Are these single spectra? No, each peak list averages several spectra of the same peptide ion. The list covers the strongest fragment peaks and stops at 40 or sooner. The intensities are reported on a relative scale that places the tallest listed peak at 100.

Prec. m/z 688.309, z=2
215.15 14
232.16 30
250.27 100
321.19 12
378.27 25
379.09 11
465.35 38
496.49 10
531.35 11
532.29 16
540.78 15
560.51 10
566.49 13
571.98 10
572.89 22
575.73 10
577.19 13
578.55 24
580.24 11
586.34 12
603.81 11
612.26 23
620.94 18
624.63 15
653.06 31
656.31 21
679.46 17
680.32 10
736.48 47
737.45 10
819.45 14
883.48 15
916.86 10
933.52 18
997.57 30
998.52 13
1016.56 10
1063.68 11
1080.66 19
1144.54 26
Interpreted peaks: 578.55 = y6; 679.46 = y7; 736.48 = y8; 883.48 = y9; 997.57 = y10; 1144.54 = y11; 572.89 = y11++; 653.06 = y12++; 232.16 = b2; 612.26 = a5; 737.45 = y8 iso1; 998.52 = y10 iso1
Candidate peptides: {"AC[+57.0215]M[+15.9949]NM[+15.9949]GTL[+6.0201]SGAPK": "99%"}
Explained intensity: 37%
Source protein: Anthranilate synthase component 1 (trpE, P00895)
Position in protein: 419-431
Stretches of unproven order: L8-K13

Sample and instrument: Biological source: Escherichia coli. The method of fragmentation was HCD. Fragments were measured at unit resolution, so match them within 0.5 m/z.